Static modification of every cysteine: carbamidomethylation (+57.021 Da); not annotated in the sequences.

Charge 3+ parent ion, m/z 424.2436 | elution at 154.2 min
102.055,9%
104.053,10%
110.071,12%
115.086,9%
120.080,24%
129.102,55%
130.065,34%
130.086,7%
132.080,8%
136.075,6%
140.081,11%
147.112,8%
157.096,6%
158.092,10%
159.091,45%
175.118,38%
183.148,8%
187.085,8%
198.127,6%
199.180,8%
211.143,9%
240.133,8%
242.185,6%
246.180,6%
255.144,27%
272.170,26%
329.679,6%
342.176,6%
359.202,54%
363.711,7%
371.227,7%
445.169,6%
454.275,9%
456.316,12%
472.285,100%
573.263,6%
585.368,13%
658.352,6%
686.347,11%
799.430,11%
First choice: LKEEWLLSPR
Est. probability: 95%
Mods: none
Molecular formula: C59H95N15O16
Mass error: +0.7 ppm
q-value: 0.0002
Precursor neutral mass: 1269.709 Da
What each peak is:
- 175.118: y1
- 272.170: y2
- 359.202: y3
- 472.285: y4
- 585.368: y5
- 242.185: b2
- 371.227: b3
- 686.347: b5
- 799.430: b6
- 158.092: y1-NH3
- 255.144: y2-NH3
- 342.176: y3-NH3
- 454.275: y4-H2O
- 658.352: a5
- 445.169: EEW internal
- 573.263: KEEW internal
- 102.055: imm E
- 159.091: imm W

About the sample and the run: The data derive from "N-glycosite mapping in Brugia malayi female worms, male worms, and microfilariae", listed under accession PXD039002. Origin (species): Brugia malayi. The study maps N-linked glycosylation sites across the proteome of the filarial parasite Brugia malayi at three host stages: adult female worms, adult male worms and microfilariae. Tryptic peptides were deglycosylated with PNGase F in 18O water, either without enrichment (total) or after Fbs1-GYR enrichment of N-glycopeptides. Each stage sample was a pooled lysate analysed in technical triplicate. Conditions of this sample: material: whole worms; time: adult male; treatment: PNGase F deglycosylation in 18O water; extract: total tryptic peptides (no enrichment). Digested with trypsin. Acquisition was done on Q Exactive.